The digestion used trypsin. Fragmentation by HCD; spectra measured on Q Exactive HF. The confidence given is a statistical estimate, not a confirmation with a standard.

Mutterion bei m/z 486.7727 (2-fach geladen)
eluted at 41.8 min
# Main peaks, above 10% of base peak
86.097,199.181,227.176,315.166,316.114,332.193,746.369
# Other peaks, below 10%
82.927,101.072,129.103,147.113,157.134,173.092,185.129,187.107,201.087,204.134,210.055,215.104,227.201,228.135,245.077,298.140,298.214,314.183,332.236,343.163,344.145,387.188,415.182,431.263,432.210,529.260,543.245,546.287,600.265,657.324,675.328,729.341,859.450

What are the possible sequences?
LIAEDVQGK, probability 99%

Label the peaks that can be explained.
* 86.097 = imm. L/I
* 101.072 = imm. Q
* 129.103 = y1-18
* 147.113 = y1
* 157.134 = internal IA-28
* 173.092 = internal AE-28
* 185.129 = internal IA
* 187.107 = y2-17
* 199.181 = a2
* 201.087 = internal AE
* 204.134 = y2
* 215.104 = internal DV
* 227.176 = b2
* 228.135 = internal VQ
* 245.077 = internal ED
* 298.214 = b3
* 314.183 = y3-18
* 315.166 = y3-17
* 316.114 = internal AED
* 332.193 = y3
* 343.163 = internal DVQ
* 344.145 = internal EDV
* 415.182 = internal AEDV
* 431.263 = y4
* 529.260 = y5-17
* 546.287 = y5
* 657.324 = y6-18
* 675.328 = y6
* 729.341 = y7-17
* 746.369 = y7
* 859.450 = y8